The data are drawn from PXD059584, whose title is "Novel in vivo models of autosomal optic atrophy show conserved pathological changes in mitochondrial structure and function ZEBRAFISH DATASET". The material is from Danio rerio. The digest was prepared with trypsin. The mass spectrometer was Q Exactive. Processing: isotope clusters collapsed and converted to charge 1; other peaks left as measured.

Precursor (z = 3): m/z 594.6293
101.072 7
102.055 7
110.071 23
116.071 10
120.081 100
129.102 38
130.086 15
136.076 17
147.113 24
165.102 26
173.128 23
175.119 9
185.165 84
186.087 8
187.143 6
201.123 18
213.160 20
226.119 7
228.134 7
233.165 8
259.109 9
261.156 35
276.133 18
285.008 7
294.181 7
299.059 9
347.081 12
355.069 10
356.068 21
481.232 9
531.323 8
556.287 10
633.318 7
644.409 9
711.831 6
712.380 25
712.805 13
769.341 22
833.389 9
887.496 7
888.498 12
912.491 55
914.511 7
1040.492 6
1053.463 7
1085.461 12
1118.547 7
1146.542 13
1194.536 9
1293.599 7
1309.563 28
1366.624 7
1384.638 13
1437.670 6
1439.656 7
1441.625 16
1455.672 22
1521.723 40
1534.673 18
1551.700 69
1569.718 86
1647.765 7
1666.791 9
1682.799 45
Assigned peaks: 120.081 F immonium, 1569.718 y14, 185.165 a2, 1551.700 y14-H2O, 1682.799 y15, 1521.723 b14, 129.102 y1-H2O, 261.156 y2, 147.113 y1, 1455.672 y13, 213.160 b2, 276.133 internal QF, 130.086 y1-NH3, 1384.638 y12, 1146.542 b11, 1085.461 y9, 833.389 y15-NH3++, 186.087 internal NA, 1366.624 y12-H2O, 1293.599 b12, 228.134 internal LN, 1118.547 a11, 101.072 Q immonium, 1437.670 y13-H2O
Sequence: VLNASVIPEGQFIDNK with a calcium ion in place of two protons (+37.947 Da); the site is not settled - 90%